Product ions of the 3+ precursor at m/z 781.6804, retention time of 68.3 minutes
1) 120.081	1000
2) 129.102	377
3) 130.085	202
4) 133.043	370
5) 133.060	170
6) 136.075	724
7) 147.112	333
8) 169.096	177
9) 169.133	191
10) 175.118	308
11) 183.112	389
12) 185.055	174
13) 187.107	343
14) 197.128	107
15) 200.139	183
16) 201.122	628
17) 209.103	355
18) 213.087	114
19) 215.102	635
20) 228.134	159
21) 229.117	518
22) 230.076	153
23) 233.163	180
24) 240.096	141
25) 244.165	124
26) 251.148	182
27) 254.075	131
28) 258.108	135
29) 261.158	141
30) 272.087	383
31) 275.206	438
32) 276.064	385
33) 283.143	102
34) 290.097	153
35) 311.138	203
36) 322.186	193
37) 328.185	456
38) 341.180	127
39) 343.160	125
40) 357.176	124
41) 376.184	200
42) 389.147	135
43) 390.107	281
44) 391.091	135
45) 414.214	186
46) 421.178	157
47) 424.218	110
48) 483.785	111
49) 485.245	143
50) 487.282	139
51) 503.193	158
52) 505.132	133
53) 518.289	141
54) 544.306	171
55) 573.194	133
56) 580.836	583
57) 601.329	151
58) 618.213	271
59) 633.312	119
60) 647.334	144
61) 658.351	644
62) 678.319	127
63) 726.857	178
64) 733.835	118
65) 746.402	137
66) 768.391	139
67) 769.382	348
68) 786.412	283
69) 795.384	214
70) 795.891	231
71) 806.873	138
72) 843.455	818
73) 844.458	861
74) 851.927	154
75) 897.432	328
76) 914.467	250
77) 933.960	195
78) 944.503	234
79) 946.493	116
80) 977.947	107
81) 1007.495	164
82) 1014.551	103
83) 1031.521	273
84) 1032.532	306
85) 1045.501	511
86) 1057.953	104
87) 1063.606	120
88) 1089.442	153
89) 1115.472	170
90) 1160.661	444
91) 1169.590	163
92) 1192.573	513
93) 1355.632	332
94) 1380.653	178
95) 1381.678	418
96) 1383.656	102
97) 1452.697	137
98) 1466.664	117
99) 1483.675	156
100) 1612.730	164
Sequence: IDC[Carbamidomethyl]DNLEQYFMQQGGGPDKK
Assignment confidence: almost certain, 99%
Modifications: carbamidomethylation on C3
Elemental formula: C99H151N27O35S2
Monoisotopic mass: 2342.0307 Da
Precursor error: -4.8 ppm
Matched intensity: 45%
Cleavages seen: 17 of 19
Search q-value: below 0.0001
Source protein: ATP-dependent RNA helicase DDX1 (Ddx1, Q91VR5)
Protein positions: 517-536
Organism: Mus musculus
Precursor neutral mass: 2342.019 Da
Order not shown by the fragments: D4-N5, P17-D18
Assigned peaks:
120.08 → imm F
136.08 → imm Y
658.35 → y7
201.12 → a2
229.12 → b2
1192.57 → y11
1045.50 → y10
275.21 → y2
129.10 → y1-H2O
133.04 → imm C(cam)
769.38 → y8-NH3
187.11 → y3-NH3^2
147.11 → y1
1355.63 → y12
897.43 → y9-NH3
786.41 → y8
390.11 → int(C[Carbamidomethyl]DN)
618.21 → b5
914.47 → y9
130.09 → y1-NH3
544.31 → y5
1115.47 → y19^2
1612.73 → y14
503.19 → int(C[Carbamidomethyl]DNL)
1483.68 → y13
601.33 → y6
768.39 → y8-H2O
487.28 → y4
806.87 → y14^2
391.09 → int(DC[Carbamidomethyl]D)
389.15 → b3
505.13 → int(DC[Carbamidomethyl]DN)
341.18 → int(PDK)
678.32 → y12^2
343.16 → int(DNL)
357.18 → int(NLE)
733.84 → y13-NH3^2
1466.66 → y13-NH3
977.95 → y17^2
1057.95 → y18^2

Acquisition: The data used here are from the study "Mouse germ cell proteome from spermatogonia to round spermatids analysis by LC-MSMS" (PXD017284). Sample organism: Mus musculus. The sample: material: male germ cells; fraction: fraction 1. The proteins had been digested by trypsin. Acquired on Q Exactive HF with HCD.